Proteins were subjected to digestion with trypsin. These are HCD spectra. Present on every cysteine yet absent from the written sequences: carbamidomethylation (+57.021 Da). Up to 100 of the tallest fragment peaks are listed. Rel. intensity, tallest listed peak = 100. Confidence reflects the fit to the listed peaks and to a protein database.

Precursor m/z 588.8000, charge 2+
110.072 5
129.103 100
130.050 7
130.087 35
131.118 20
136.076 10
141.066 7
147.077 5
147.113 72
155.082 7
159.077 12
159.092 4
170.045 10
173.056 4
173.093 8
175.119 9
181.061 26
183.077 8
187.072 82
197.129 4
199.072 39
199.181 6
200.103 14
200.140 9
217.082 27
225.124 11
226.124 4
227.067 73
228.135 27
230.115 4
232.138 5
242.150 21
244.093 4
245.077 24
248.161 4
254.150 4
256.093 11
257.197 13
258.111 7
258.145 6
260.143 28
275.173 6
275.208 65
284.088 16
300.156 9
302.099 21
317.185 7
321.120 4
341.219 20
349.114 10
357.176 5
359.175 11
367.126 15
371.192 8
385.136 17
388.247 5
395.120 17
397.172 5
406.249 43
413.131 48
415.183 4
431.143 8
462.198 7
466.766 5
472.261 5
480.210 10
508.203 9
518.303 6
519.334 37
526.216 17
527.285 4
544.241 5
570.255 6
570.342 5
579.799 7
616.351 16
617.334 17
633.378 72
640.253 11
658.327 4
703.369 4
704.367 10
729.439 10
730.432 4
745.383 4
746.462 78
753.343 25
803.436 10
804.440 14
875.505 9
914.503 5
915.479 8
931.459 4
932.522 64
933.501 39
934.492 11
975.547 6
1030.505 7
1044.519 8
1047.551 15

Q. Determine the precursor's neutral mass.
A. It is 1175.585 Da, since (m/z − 1.00728) × 2 gives that value.

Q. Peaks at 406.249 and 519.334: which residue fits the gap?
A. Observed difference: 113.085. Matching residue: leucine or isoleucine (L/I). Residue mass: 113.084.

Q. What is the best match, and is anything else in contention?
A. EDGELNLMKK
Confidence: 0.99

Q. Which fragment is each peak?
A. y1-18 129.103; int(GE) 187.072; y6 746.462; b2-18 227.067; y5 633.378; y1 147.113; y2 275.208; y8 932.522; b4-18 413.131; y3 406.249; y4 519.334; y1-17 130.087; int(MK) 260.143; int(LN) 228.135; a2 217.082; b7-18 753.343; b2 245.077; b3 302.099; int(LNL) 341.219; b5-18 526.216; y5-17 616.351; b3-18 284.088; y9 1047.551; y2-18 257.197; int(GE-28) 159.077; int(NLM) 359.175; b6-18 640.253; y6-17 729.439; int(GEL) 300.156; y7 875.505; int(LN-28) 200.140; b4 431.143; parent-18(2+) 579.799; int(LNLM) 472.261; int(ELN) 357.176; y8(2+) 466.766; int(DGEL) 415.183; int(DG) 173.056